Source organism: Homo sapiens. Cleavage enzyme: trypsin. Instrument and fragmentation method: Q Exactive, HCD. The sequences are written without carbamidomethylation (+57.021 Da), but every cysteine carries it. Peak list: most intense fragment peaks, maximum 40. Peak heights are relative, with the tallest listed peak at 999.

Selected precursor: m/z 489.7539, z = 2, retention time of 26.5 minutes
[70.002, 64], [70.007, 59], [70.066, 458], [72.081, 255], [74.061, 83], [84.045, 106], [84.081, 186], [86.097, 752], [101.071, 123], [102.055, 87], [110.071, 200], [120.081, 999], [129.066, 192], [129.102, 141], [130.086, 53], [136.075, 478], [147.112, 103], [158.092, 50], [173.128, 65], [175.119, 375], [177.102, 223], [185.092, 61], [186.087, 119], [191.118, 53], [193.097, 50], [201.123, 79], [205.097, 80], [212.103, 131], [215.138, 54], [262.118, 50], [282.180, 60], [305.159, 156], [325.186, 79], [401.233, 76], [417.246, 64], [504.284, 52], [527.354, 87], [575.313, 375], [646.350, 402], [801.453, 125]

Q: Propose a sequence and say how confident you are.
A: AGGFASALER
Match probability: 0.99

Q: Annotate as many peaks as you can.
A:
y1	175.12
y3	417.25
y5	575.31
y6	646.35
b2	129.07
b3	186.09
a2	101.07
a3	158.09
int(GF-CO)	177.10
int(GF)	205.10
int(GGF)	262.12
immonium E-H2O	84.05
immonium L/I	86.10
immonium E	102.06
immonium F	120.08

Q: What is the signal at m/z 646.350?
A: m/z 646.350, ion y6, the last 6 residues (ASALER), charge 1+.

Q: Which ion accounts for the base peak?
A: m/z: 120.081 | Ion: immonium F | Description: the immonium ion of phenylalanine

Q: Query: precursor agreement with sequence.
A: By calculation the m/z is 489.7538, which means an error of +0.2 ppm.